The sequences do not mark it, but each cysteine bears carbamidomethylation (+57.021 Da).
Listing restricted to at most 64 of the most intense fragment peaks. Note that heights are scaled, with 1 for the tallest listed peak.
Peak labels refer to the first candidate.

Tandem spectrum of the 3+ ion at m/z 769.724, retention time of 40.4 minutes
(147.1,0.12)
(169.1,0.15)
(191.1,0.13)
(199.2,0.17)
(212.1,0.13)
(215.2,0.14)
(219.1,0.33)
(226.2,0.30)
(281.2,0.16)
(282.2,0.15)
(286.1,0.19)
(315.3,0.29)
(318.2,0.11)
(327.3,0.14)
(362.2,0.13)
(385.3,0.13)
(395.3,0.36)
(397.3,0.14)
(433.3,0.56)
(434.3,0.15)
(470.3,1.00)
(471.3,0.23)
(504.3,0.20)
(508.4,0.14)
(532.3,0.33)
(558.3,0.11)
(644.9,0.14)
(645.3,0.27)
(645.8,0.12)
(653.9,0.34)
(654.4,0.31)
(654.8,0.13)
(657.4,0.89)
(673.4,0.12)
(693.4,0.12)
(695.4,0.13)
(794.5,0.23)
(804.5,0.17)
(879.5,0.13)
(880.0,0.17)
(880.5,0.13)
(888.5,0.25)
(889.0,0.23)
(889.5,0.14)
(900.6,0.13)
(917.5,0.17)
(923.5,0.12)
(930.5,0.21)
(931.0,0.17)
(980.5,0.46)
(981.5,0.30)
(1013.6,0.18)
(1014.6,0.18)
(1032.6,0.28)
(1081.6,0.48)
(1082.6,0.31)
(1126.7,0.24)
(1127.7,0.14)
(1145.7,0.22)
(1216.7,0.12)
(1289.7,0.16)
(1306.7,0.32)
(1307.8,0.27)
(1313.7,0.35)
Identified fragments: {"147.1": "y1", "395.3": "y3", "508.4": "y4", "794.5": "y7", "923.5": "y8", "980.5": "y9", "1081.6": "y10", "1306.7": "y12", "653.9": "y12²⁺", "888.5": "y17²⁺", "219.1": "b2", "318.2": "b3", "433.3": "b4", "532.3": "b5", "900.6": "b18²⁺", "1289.7": "y12-NH3", "644.9": "y12-H2O²⁺", "879.5": "y17-H2O²⁺", "191.1": "a2", "504.3": "a5", "434.3": "b4 iso1", "981.5": "y9 iso1", "1082.6": "y10 iso1", "1307.8": "y12 iso1"}
Proposed sequence: FAVDVPSGLDPQTGETANIFTK (almost certain)
Formula: C103H159N25O35
Monoisotopic mass: 2306.1430 Da
Cleavages seen: 12 of 21
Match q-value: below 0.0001
From protein: NAD(P)H-hydrate epimerase (nnrE, A9A432)
Protein's organism: Nitrosopumilus maritimus
Residues whose order the peaks leave open: F1-A2, P6-D10, P11-Q12, T16-N18, F20-T21

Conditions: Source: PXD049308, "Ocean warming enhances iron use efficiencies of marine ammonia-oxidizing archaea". The origin of the sample is Nitrosopumilus maritimus SCM1. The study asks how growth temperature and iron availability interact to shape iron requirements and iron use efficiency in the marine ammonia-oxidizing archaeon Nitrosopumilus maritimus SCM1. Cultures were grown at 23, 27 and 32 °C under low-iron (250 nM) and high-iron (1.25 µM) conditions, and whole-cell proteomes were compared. Conditions of this sample: strain: SCM1; material: whole cells; medium: trace metal clean medium with 1 mM ammonia. The proteins were cleaved with trypsin. Acquired on Orbitrap Fusion. Fragment m/z values are accurate only to about 0.5.